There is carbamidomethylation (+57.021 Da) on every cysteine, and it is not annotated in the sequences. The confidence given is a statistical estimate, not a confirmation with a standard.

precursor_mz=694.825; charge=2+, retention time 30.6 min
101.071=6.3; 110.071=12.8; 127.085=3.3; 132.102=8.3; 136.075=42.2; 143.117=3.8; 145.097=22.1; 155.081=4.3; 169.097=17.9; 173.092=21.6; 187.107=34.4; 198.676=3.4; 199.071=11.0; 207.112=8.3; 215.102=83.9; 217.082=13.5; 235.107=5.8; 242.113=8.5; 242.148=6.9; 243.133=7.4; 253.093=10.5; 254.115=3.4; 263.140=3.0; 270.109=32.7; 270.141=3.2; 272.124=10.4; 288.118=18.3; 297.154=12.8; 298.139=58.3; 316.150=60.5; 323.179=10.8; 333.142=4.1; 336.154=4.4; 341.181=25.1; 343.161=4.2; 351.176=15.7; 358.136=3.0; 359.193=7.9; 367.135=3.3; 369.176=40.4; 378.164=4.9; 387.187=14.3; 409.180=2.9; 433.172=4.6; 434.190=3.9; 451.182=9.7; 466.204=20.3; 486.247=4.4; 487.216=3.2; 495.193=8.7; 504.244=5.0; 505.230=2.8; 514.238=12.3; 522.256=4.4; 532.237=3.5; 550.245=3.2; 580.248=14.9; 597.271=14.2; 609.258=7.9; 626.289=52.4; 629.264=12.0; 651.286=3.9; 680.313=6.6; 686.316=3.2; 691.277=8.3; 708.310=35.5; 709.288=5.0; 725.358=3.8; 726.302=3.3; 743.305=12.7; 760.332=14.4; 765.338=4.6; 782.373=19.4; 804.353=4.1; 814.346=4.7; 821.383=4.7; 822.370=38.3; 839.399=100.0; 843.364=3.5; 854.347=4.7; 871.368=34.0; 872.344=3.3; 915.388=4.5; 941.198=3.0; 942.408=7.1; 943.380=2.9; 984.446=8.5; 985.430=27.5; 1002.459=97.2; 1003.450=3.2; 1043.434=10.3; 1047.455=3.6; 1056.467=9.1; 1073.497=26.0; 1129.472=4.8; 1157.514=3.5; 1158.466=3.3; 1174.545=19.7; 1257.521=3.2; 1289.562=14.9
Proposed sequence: VDTAYGGVHDNQI
Match confidence: 99%
Formula: C59H89N17O22
Calculated monoisotopic mass: 1387.6368 Da
Bonds covered: 9 of 12
Ion assignments: 132.102 y1, 626.289 y5, 725.358 y6, 782.373 y7, 839.399 y8, 1002.459 y9, 1073.497 y10, 1174.545 y11, 1289.562 y12, 215.102 b2, 316.150 b3, 387.187 b4, 550.245 b5, 242.148 y2-18, 243.133 y2-17, 609.258 y5-17, 821.383 y8-18, 822.370 y8-17, 984.446 y9-18, 985.430 y9-17, 1056.467 y10-17, 1157.514 y11-17, 298.139 b3-18, 369.176 b4-18, 532.237 b5-18, 187.107 a2, 359.193 a4, 522.256 a5, 686.316 p-17^2, 145.097 int(TA-28), 155.081 int(TA-18), 173.092 int(TA), 199.071 int(DT-18), 207.112 int(AY-28), 217.082 int(DT), 235.107 int(AY), 253.093 int(HD), 270.109 int(DTA-18), 288.118 int(DTA), 336.154 int(TAY), 351.176 int(GGVH), 358.136 int(DNQ), 367.135 int(HDN), 409.180 int(GVHD), 451.182 int(DTAY), 466.204 int(VHDN), 495.193 int(HDNQ), 101.071 immonium Q, 110.071 immonium H, 136.075 immonium Y

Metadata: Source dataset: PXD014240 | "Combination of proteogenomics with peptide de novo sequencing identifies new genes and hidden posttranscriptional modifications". Source organism: Sordaria macrospora. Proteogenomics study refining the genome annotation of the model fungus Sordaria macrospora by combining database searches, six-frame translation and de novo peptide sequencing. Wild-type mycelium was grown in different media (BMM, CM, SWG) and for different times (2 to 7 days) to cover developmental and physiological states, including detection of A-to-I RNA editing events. Experimental condition: strain: R19027 (wild type); genotype: wild type; genome: PRJNA391581; material: mycelium; time: 7 days; medium: BMM liquid medium; method: trypsin digestion, pH 8. Digestion protease: trypsin.